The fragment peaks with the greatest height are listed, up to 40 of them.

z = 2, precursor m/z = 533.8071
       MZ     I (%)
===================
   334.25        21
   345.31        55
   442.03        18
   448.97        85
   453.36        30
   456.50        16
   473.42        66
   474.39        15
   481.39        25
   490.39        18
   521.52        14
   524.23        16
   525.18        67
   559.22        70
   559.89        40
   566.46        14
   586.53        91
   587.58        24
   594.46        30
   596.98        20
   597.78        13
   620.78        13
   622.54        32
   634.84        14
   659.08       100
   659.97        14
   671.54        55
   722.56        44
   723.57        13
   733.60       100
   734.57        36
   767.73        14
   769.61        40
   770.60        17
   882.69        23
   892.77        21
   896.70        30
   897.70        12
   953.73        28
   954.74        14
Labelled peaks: [(334.25, "b3"), (345.31, "y3"), (448.97, "y7(2+)"), (453.36, "a4"), (473.42, "y4"), (474.39, "y4+i"), (481.39, "b4"), (525.18, "p-H2O(2+)"), (566.46, "a5"), (586.53, "y5"), (587.58, "y5+i"), (594.46, "b5"), (722.56, "b6"), (723.57, "b6+i"), (733.60, "y6"), (734.57, "y6+i"), (892.77, "b8"), (896.70, "y7"), (897.70, "y7+i"), (953.73, "y8"), (954.74, "y8+i")]
Likeliest peptide: LGYFLQGLR
Match probability: 99%
Other contenders: none close
Mods: none | Theoretical neutral mass: 1065.5971 Da | Precursor error: +2.4 ppm | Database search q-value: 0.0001 | Source protein: Glycosyltransferase (SELMODRAFT_154272, D8SCL2) | Species: Selaginella moellendorffii | Observed mass: 1065.600 Da

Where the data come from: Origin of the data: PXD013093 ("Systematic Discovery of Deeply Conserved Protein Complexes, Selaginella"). The sample originates from Selaginella moellendorffii. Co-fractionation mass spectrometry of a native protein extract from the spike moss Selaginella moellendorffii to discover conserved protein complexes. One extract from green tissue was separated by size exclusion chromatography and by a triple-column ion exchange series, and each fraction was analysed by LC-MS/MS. The sample: run type: fraction series; material: green tissue; extract: native protein extract, size exclusion chromatography; fraction: SEC fraction 26. The proteins underwent trypsin digestion. The experiment used Orbitrap Fusion Lumos as its mass spectrometer. Expect fragment mass errors of up to 0.5 m/z.